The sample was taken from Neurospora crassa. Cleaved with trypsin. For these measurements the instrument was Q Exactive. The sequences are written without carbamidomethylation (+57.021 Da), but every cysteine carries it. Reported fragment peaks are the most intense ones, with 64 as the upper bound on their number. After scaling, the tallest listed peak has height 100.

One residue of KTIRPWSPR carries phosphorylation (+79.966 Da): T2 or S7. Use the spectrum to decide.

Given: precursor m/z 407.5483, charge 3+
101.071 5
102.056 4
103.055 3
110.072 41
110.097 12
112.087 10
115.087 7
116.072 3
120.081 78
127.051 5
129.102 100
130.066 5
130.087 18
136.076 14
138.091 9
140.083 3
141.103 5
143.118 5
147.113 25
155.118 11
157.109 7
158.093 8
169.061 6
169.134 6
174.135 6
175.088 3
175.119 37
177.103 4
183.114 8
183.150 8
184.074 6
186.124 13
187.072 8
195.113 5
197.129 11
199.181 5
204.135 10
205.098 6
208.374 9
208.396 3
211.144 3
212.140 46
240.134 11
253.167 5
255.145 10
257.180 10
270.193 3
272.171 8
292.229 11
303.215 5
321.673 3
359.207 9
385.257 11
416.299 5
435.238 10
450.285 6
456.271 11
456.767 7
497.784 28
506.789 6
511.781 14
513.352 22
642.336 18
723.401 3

y3+ at 359.207, y7++ at 456.271 and y5+ at 642.336 can be matched with the modification on T2, but not with it on S7. Assigned site T2: KT[Phospho]IRPWSPR.

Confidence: 99%
Identified fragments: 112.09 immonium R-NH3, 157.11 y1-H2O+, 158.09 y1-NH3+, 175.12 y1+, 212.14 b2-H3PO4+, 255.15 y2-NH3+, 272.17 y2+, 321.67 y5++, 359.21 y3+, 456.27 y7++, 497.78 y8-H3PO4++, 642.34 y5+